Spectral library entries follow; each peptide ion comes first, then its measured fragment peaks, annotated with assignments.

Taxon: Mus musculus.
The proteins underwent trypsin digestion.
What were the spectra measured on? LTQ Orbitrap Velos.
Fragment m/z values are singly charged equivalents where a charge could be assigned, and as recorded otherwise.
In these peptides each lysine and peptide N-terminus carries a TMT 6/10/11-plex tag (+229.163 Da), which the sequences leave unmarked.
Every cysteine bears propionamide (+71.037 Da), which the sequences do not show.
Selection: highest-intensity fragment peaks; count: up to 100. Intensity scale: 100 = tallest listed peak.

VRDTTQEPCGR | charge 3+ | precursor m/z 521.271
101.07	2	imm. Q
102.06	1	imm. E
112.09	2	imm. R-NH3
141.10	1	?
158.09	1	y1-NH3
169.10	2	?
175.12	3	y1
230.17	2	cleaved tag
240.13	4	?
311.17	2	?
337.21	1	?
384.21	1	?
447.32	1	?
451.77	2	?
486.22	1	?
487.94	2	?
494.28	1	?
503.24	18	y4
578.81	1	b8 2+
583.34	1	b3-NH3
600.37	3	b3
632.28	3	y5
673.41	4	?
684.39	2	b4-NH3
694.34	2	b10 2+
694.85	1	?
730.43	5	?
743.32	2	?
749.41	1	?
760.34	2	y6
785.44	2	?
801.47	2	?
881.45	2	?
882.44	2	?
883.45	3	?
930.52	2	b6
962.44	2	y8
975.60	2	?
1031.57	3	a7
1039.57	32	?
1059.57	8	b7
1302.68	1	?
1330.66	2	b9
1404.68	14	?
1517.77	5	?
1543.78	3	?
1561.80	100	precursor
Est. probability: 99%

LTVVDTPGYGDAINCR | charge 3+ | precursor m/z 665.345
136.08	21	imm. Y
155.08	8	PG internal
175.12	2	y1
189.09	1	?
215.10	2	VD internal
230.17	5	cleaved tag
256.13	1	?
283.76	1	?
290.15	4	?
321.72	1	?
332.14	1	y2-NH3
336.12	1	YGD internal
343.25	4	b1
349.16	1	y2
375.17	1	PGYG internal
376.28	2	?
444.30	5	b2
446.18	2	y3-NH3
455.28	3	?
463.21	7	y3
490.19	4	PGYGD internal
525.37	2	?
543.37	18	b3
576.29	8	y4
605.35	1	?
610.38	2	?
619.28	1	y11 2+
642.44	11	b4
647.33	17	y5
657.44	2	?
695.38	1	?
708.04	1	?
720.39	1	?
756.45	1	?
757.47	39	b5
762.36	8	y6
814.49	5	?
819.38	32	y7
830.51	2	?
840.51	5	b6-H2O
858.51	24	b6
982.44	10	y8
987.50	3	?
988.48	1	?
1012.59	9	b8
1039.46	23	y9
1119.47	1	?
1136.52	27	y10
1171.63	6	?
1173.61	3	?
1174.65	3	?
1329.75	100	?
Est. probability: 99%